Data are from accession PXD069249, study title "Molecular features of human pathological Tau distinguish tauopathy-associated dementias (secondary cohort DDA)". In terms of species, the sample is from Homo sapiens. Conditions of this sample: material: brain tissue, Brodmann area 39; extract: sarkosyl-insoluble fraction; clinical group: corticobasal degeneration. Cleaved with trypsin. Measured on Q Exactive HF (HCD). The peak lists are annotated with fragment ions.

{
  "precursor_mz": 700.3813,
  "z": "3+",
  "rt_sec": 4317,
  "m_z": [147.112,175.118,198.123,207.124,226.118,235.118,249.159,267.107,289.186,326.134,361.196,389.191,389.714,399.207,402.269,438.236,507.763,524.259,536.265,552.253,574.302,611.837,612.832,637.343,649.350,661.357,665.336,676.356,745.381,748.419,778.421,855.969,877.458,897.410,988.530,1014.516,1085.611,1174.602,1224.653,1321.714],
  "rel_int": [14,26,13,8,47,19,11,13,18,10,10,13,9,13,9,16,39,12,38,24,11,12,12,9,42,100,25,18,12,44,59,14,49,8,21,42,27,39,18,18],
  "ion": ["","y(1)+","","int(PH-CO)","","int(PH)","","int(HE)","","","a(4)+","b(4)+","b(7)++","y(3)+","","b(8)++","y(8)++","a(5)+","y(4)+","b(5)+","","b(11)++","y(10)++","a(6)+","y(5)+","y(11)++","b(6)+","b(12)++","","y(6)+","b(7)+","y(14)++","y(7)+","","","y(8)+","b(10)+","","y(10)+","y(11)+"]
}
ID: PGPHYLLPPIHEVIHSHR (99%)
Modifications: none
Formula: C98H147N29O23
Theoretical neutral mass: 2098.1225 Da
Intensity explained: 77%
Backbone bonds with an ion: 12 of 17
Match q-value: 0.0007
From protein: Hyaluronan and proteoglycan link protein 2 (HAPLN2, Q9GZV7)
Location: 32-49
Protein's organism: Homo sapiens
Observed mass: 2098.122 Da
Peptide ends: one end was not made by the enzyme
Stretches of unproven order: P1-H4, P9-I10, S16-H17